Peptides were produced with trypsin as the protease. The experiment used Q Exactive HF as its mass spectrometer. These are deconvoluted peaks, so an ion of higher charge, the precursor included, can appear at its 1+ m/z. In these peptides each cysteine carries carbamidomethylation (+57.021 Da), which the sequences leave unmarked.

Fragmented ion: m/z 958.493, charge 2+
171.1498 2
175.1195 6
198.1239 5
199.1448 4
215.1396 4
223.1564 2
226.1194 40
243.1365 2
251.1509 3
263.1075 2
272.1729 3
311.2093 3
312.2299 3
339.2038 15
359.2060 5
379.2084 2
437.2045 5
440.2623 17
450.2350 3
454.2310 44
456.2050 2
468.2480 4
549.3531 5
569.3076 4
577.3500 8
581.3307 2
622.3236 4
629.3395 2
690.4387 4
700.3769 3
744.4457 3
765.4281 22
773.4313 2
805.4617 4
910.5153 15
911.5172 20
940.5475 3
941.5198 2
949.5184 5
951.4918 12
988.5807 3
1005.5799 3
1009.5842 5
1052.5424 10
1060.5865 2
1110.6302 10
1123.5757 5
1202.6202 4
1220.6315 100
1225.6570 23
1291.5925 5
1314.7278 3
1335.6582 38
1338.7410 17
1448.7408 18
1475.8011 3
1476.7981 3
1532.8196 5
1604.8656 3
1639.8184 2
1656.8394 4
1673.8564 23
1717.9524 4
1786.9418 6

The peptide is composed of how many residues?
18 residues long.

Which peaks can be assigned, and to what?
y_1 +R at 175.1195, y_2 +P at 272.1729, y_4 +PA at 440.2623, y_5 +E at 569.3076, y_7 +PV at 765.4281, y_9 +GE at 951.4918, y_10 +T at 1052.5424, y_11 +A at 1123.5757, y_12 +P at 1220.6315, y_13 +D at 1335.6582, y_14 +I at 1448.7408, y_16 +PQ at 1673.8564, y_17 +L at 1786.9418, b_2 +EL at 243.1365, b_4 +PQ at 468.2480, b_5 +I at 581.3307, y_12-H2O at 1202.6202, y_16-NH3 at 1656.8394, b_4-H2O at 450.2350, a_2 at 215.1396, internal-PQ-CO at 198.1239, internal-PQ at 226.1194, internal-LPQ at 339.2038, internal-PQID at 454.2310, internal-PQIDPA at 622.3236

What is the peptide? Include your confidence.
* ELPQIDPATGEPVEPAPR (prob. 99%)